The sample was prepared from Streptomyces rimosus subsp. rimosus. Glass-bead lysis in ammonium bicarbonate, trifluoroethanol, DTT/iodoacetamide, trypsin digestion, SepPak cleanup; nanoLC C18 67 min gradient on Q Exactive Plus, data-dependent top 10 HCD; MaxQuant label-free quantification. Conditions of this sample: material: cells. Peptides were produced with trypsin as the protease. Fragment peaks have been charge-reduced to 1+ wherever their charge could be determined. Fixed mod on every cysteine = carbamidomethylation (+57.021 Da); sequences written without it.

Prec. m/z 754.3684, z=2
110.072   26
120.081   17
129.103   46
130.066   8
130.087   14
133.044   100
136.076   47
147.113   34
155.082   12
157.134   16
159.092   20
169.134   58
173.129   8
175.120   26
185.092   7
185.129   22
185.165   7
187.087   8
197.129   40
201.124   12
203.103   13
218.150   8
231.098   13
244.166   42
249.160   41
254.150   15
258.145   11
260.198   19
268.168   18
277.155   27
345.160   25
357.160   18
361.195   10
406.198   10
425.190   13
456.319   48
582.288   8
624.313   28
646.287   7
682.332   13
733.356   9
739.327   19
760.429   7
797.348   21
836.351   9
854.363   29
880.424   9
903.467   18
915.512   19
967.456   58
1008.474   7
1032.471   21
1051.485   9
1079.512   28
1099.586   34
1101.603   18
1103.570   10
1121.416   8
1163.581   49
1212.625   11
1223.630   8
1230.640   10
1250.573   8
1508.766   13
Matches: {"LACPVGIDTGVMM(ox)K": 0.55, "LACPVGIDTGVM(ox)MK": 0.45}
The fragments leave the site open.
From protein: D-lactate dehydrogenase (cytochrome) (SRIMR7_04535, A0ABY3YUR1)
Position in protein: 635-648
Identified fragments for the leading candidate: 129.103 y1-H2O, 130.087 y1-NH3, 133.044 immonium C(cam), 147.113 y1, 157.134 a2, 185.129 b2, 254.150 PVG internal, 258.145 TGV internal, 345.160 b3, 357.160 CPV internal, 425.190 y3, 582.288 y11²⁺, 682.332 y6, 733.356 y7-CH4SO, 797.348 y7, 903.467 y9-CH4SO, 967.456 y9, 1099.586 y11-CH4SO, 1163.581 y11